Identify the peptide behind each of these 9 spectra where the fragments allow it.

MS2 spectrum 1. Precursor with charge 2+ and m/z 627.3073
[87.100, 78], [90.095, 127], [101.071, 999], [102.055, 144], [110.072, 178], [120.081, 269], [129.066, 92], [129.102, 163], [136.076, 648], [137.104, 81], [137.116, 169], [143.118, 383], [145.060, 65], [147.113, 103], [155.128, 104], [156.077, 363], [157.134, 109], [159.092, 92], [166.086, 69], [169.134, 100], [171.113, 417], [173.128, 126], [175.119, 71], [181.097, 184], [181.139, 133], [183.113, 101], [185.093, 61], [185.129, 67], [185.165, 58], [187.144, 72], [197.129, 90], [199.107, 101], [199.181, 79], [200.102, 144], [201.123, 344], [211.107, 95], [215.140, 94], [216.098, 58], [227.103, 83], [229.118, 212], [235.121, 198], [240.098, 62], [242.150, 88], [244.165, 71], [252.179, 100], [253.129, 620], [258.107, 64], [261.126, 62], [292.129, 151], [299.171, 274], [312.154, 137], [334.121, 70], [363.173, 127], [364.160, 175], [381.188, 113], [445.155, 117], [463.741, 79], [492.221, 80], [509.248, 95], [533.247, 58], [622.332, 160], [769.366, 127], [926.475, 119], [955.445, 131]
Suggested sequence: VAQWM[+15.9949]IQQPH 99%
Modifications: oxidation on M5 | Protein's organism: Homo sapiens | Observed mass: 1252.600 Da
Peak assignments: imm(Q) 101.071 | imm(H) 110.072 | a2 143.118 | y1 156.077 | imm(W) 159.092 | b2 171.113 | y2-H2O 235.121 | y2 253.129 | b3 299.171 | y3-NH3 364.160 | y3 381.188 | y4-NH3 492.221 | y4 509.248 | y5 622.332 | y6 769.366 | y7 955.445

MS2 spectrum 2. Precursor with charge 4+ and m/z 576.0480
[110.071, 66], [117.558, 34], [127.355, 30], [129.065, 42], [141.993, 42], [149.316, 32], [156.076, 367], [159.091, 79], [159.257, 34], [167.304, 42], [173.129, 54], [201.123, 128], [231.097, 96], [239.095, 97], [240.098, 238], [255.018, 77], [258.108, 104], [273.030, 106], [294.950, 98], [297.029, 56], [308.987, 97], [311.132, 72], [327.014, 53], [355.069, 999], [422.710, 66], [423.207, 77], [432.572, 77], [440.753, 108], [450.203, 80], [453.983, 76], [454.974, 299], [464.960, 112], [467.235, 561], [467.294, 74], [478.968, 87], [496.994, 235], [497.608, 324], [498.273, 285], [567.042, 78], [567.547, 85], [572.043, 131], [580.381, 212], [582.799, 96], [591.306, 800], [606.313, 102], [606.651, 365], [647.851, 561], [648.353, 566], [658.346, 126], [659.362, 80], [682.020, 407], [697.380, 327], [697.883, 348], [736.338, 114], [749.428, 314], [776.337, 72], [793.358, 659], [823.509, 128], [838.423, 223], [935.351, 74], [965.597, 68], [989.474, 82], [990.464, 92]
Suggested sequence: Q[+0.9840]QARPGDGPVIWDYHVVLLH 85%; else QQ[+0.9840]ARPGDGPVIWDYHVVLLH 10%
Too few site-determining ions to place the modification firmly.
Modifications: deamidation on Q1 | Protein's organism: Homo sapiens | Observed mass: 2300.163 Da
Peak assignments for the leading candidate: imm(H) 110.071 | y1 156.076 | imm(W) 159.091 | b2-H2O 240.098 | b2 258.108 | b3-H2O 311.132 | y7 2+ 440.753 | b4-H2O 467.235 | y12 3+ 497.608 | y8 2+ 498.273 | y5 580.381 | y9 2+ 591.306 | y16 3+ 606.313 | y10 2+ 647.851 | y10 2+ iso1 648.353 | y17 3+ 658.346 | y18 3+ 682.020 | y11 2+ 697.380 | y11 2+ iso1 697.883 | b7-H2O 736.338 | b8-H2O 793.358 | b10-H2O 989.474 | b10-NH3 990.464

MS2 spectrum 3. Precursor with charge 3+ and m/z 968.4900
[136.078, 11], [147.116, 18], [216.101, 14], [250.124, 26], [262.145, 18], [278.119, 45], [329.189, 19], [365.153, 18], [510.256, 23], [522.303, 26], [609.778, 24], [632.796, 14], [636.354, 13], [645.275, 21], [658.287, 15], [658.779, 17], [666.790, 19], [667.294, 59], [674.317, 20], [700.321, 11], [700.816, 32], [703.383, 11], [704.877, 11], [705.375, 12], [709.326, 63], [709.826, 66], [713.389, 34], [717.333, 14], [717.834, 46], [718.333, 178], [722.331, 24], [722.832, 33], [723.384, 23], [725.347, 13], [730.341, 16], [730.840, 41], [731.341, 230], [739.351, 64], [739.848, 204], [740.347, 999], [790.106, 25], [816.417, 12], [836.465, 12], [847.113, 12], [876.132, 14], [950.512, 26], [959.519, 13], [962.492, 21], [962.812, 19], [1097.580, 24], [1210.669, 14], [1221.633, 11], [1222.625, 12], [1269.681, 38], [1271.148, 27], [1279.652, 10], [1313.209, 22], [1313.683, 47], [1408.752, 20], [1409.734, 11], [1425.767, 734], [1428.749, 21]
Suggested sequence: [+43.0058]-GNERFIQYLASRNTLFNLSNFLDK 60%
Observed mass: 2902.448 Da
Peak assignments: imm(Y) 136.078 | y1 147.116 | y2 262.145 | y4 522.303 | y12-NH3 2+ 704.877 | y6-H2O 705.375 | y12 2+ 713.389 | y6 723.384 | y7 836.465 | y8 950.512 | y9 1097.580 | y10 1210.669 | y12 1425.767

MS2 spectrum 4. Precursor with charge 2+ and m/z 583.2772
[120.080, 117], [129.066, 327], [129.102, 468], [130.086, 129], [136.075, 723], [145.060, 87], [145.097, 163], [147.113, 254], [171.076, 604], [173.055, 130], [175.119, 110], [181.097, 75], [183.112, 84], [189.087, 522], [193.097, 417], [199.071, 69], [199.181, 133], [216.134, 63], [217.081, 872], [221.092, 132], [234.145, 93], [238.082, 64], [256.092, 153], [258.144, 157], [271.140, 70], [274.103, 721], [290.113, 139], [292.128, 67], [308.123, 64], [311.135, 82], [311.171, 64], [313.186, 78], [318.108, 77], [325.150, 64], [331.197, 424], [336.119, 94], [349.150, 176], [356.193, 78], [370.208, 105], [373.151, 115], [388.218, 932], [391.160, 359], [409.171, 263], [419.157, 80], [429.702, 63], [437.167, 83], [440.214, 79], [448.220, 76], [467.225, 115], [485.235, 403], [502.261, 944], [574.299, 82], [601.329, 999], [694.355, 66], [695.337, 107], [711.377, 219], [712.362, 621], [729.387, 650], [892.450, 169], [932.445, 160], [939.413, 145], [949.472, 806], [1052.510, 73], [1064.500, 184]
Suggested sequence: TDGYQVNGPSK 99%
Modifications: none | Protein's organism: Homo sapiens | Observed mass: 1164.540 Da
Peak assignments: y1-H2O 129.102 | y1-NH3 130.086 | imm(Y) 136.075 | internal-DG-CO 145.060 | y1 147.113 | internal-DG 173.055 | a2 189.087 | internal-GY-CO 193.097 | b2-H2O 199.071 | y2-H2O 216.134 | b2 217.081 | internal-GY 221.092 | y2 234.145 | b3-H2O 256.092 | internal-VNG 271.140 | b3 274.103 | internal-YQ 292.128 | y3-H2O 313.186 | y3 331.197 | internal-DGY 336.119 | internal-GYQ 349.150 | y7-H2O 2+ 356.193 | y4-H2O 370.208 | y4 388.218 | a4 409.171 | b4-H2O 419.157 | b4 437.167 | internal-GYQV 448.220 | y5-NH3 485.235 | y5 502.261 | y6 601.329 | y7-H2O 711.377 | y7-NH3 712.362 | y7 729.387 | y8 892.450 | y9-NH3 932.445 | y9 949.472 | y10 1064.500

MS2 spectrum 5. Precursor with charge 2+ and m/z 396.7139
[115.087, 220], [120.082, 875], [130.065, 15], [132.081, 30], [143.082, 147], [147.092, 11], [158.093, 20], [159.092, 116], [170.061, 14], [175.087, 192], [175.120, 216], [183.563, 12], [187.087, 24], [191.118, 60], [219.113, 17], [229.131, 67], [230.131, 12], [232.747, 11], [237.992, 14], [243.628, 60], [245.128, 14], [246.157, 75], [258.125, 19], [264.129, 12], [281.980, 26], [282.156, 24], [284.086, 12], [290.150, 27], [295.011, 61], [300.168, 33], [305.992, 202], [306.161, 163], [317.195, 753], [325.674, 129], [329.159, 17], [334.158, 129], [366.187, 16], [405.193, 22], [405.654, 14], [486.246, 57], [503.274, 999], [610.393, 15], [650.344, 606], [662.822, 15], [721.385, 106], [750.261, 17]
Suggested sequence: AAFWAAR 99%
Modifications: none | Protein's organism: Homo sapiens | Observed mass: 791.413 Da
Peak assignments: a2 115.087 | imm(F) 120.082 | b2 143.082 | y1-NH3 158.093 | imm(W) 159.092 | y1 175.120 | internal-AF-CO 191.118 | internal-AF 219.113 | y2-NH3 229.131 | internal-WA-CO 230.131 | y4-NH3 2+ 243.628 | y2 246.157 | internal-WA 258.125 | b3 290.150 | y3-NH3 300.168 | internal-FW-CO 306.161 | y3 317.195 | y5 2+ 325.674 | internal-WAA 329.159 | internal-FW 334.158 | internal-AFW 405.193 | y4-NH3 486.246 | y4 503.274 | y5 650.344 | y6 721.385

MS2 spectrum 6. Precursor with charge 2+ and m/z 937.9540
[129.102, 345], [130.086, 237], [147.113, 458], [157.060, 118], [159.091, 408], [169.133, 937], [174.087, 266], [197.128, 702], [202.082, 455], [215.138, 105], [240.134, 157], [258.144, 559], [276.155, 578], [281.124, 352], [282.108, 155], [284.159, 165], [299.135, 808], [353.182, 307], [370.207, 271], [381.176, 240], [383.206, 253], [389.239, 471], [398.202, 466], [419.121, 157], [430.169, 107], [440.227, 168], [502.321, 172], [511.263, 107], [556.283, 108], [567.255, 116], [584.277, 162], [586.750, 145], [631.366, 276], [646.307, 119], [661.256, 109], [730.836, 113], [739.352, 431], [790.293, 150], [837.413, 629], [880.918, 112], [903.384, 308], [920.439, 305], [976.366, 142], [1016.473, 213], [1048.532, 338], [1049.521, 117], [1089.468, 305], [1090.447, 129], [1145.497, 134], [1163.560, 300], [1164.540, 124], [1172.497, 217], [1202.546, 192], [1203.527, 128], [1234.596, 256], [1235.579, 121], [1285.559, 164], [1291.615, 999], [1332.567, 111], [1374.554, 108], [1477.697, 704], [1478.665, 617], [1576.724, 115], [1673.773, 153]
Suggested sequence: NSPVWGADKC[+57.0215]EELLEK 99%
Modifications: carbamidomethylation on C10 | Protein's organism: Homo sapiens | Observed mass: 1873.893 Da
Peak assignments: y1-H2O 129.102 | y1-NH3 130.086 | y1 147.113 | imm(W) 159.091 | internal-PV-CO 169.133 | a2 174.087 | internal-PV 197.128 | b2 202.082 | y2-H2O 258.144 | y2 276.155 | b3-H2O 281.124 | b3-NH3 282.108 | internal-SPV 284.159 | b3 299.135 | a4 370.207 | b4-NH3 381.176 | internal-PVW 383.206 | y3 389.239 | b4 398.202 | internal-C[+57.0215]EE 419.121 | internal-WGAD 430.169 | internal-PVWG 440.227 | y4 502.321 | internal-PVWGA 511.263 | a5 556.283 | b5-NH3 567.255 | b5 584.277 | y5 631.366 | y11 2+ 646.307 | y12-NH3 2+ 730.836 | y12 2+ 739.352 | y14 2+ 837.413 | y7 920.439 | y8 1048.532 | y9 1163.560 | y10 1234.596 | y11 1291.615 | y12 1477.697

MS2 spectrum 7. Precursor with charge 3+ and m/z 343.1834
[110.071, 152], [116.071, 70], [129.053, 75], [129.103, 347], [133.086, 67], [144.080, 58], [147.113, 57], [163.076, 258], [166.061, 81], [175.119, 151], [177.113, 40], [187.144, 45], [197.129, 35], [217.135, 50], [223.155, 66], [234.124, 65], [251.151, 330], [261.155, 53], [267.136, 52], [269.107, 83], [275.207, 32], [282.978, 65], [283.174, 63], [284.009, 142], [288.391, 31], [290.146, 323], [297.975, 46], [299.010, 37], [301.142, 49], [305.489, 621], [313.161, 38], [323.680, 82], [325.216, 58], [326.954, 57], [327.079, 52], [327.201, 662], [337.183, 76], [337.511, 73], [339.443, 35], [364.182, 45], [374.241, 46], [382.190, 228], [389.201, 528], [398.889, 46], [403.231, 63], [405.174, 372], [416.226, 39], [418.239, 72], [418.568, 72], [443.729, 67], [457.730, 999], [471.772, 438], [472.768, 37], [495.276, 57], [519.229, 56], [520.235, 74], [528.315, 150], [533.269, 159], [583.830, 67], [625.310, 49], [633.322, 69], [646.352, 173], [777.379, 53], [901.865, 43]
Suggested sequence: LHMLKDDR 99%
Modifications: none | Observed mass: 1026.528 Da
Peak assignments: imm(H) 110.071 | y1 175.119 | a2 223.155 | b2 251.151 | y4 2+ 267.136 | internal-HM 269.107 | y2 290.146 | y7 3+ 305.489 | y5 2+ 323.680 | precursor-H2O 3+ 337.183 | precursor-NH3 3+ 337.511 | b3-H2O 364.182 | b3 382.190 | y6 2+ 389.201 | y3 405.174 | y7 2+ 457.730 | b4 495.276 | y4 533.269 | y5 646.352

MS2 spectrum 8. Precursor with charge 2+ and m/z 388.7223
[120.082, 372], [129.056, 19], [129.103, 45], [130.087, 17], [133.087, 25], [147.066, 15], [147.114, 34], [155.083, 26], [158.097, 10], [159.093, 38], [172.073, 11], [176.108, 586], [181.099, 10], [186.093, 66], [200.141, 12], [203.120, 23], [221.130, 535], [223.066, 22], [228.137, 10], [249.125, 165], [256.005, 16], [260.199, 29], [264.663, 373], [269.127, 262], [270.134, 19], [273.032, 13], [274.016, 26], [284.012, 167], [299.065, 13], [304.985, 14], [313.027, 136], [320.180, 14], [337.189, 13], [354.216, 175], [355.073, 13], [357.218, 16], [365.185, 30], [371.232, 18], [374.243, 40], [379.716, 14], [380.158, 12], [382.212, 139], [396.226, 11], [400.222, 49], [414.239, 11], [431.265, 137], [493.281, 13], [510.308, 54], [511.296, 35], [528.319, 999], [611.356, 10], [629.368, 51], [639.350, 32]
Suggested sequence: FTPGNLK 99%
Modifications: none | Protein's organism: Homo sapiens | Observed mass: 775.430 Da
Peak assignments: imm(F) 120.082 | y1-H2O 129.103 | y1-NH3 130.087 | y1 147.114 | internal-PG 155.083 | internal-GN 172.073 | internal-NL-CO 200.141 | a2 221.130 | internal-NL 228.137 | b2 249.125 | y2 260.199 | y5 2+ 264.663 | internal-PGN 269.127 | y3-NH3 357.218 | y3 374.243 | precursor-H2O 2+ 379.716 | internal-PGNL 382.212 | y4-NH3 414.239 | y4 431.265 | y5-NH3 511.296 | y5 528.319 | y6-H2O 611.356 | y6 629.368

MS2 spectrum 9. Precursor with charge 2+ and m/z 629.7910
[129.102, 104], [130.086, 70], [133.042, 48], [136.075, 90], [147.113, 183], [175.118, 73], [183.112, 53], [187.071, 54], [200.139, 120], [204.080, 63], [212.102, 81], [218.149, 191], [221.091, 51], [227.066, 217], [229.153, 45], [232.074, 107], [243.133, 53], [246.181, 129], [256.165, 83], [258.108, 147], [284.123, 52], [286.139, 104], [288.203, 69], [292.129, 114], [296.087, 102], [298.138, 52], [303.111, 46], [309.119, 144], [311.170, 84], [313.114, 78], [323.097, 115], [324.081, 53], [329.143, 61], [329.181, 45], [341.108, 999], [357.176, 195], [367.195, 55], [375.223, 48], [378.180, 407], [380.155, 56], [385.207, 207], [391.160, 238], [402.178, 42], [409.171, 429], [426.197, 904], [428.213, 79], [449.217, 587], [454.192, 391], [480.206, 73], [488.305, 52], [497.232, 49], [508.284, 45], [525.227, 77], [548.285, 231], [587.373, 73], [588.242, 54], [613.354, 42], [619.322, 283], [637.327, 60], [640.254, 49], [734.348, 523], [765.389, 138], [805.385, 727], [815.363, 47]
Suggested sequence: [-17.0265]-QDNIADAVAC[+57.0215]AK 99%
Modifications: cyclisation to pyroglutamate on the N-terminus and carbamidomethylation on C10 | Protein's organism: Homo sapiens | Observed mass: 1257.567 Da
Peak assignments: y1-H2O 129.102 | y1-NH3 130.086 | imm(C(cam)) 133.042 | y1 147.113 | internal-AD 187.071 | y2-H2O 200.139 | internal-AC[+57.0215]-CO 204.080 | y2 218.149 | b2 227.066 | internal-AC[+57.0215] 232.074 | internal-ADA 258.108 | internal-DAV 286.139 | internal-AC[+57.0215]A 303.111 | a3 313.114 | b3-H2O 323.097 | b3-NH3 324.081 | b3 341.108 | internal-ADAV 357.176 | y3 378.180 | internal-AVAC[+57.0215] 402.178 | a4 426.197 | y4 449.217 | b4 454.192 | a5 497.232 | b5 525.227 | y5 548.285 | y6 619.322 | b6 640.254 | y7 734.348 | y8 805.385

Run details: In terms of species, the sample is from Homo sapiens. Fragmentation mode: HCD.